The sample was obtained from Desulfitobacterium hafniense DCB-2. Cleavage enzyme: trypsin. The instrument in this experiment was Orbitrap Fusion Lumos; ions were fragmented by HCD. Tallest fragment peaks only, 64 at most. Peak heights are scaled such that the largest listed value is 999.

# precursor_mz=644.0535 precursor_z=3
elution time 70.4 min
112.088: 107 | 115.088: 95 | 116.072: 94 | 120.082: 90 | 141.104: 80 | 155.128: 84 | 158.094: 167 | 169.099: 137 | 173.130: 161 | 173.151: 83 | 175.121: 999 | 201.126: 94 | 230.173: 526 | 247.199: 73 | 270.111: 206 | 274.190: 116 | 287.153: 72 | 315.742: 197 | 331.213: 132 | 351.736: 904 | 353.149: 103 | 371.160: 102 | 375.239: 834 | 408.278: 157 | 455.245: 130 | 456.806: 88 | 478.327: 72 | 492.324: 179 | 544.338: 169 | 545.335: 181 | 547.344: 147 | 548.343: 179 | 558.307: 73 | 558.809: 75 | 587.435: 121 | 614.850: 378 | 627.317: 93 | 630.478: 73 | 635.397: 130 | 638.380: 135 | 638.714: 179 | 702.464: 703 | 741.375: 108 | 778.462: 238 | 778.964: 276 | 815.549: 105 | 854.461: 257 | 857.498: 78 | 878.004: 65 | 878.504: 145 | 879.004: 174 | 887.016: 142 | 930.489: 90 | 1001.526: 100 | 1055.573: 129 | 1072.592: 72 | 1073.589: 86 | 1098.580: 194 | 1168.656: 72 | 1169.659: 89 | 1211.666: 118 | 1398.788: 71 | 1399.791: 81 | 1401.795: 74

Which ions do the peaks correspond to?
- y1 +R, 175.121
- y2 +V, 274.190
- y3 +T, 375.239
- y10++, 558.307
- y11++ +L, 614.850
- b1 +(+229.16)-K(+229.16), 587.435
- b2 +D, 702.464
- b2++, 351.736
- b3 +L, 815.549
- b3++, 408.278
- b4++ +P, 456.806
- b5++ +A, 492.324
- b10++, 778.462
- y1-NH3, 158.094
- y6-NH3, 627.317
- y8-NH3, 930.489
- y9-NH3, 1001.526
- y10-NH3, 1098.580
- y11-NH3, 1211.666
- b7-NH3++, 635.397
- precursor-NH3+++, 638.380
- PA-CO internal, 141.104
- PA internal, 169.099
- TV-CO internal, 173.130
- TV internal, 201.126
- PGD internal, 270.111
- PGDT internal, 371.160
- R-NH3 immonium, 112.088
- F immonium, 120.082
- whole tag, 230.173
- y10++ isotope, 558.809
- precursor-NH3+++ isotope, 638.714
- b10++ isotope, 778.964

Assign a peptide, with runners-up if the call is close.
(+229.16)-K(+229.16)DLPAFRPGDTVR, very high, 99%

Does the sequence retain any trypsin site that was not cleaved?
1: after K1.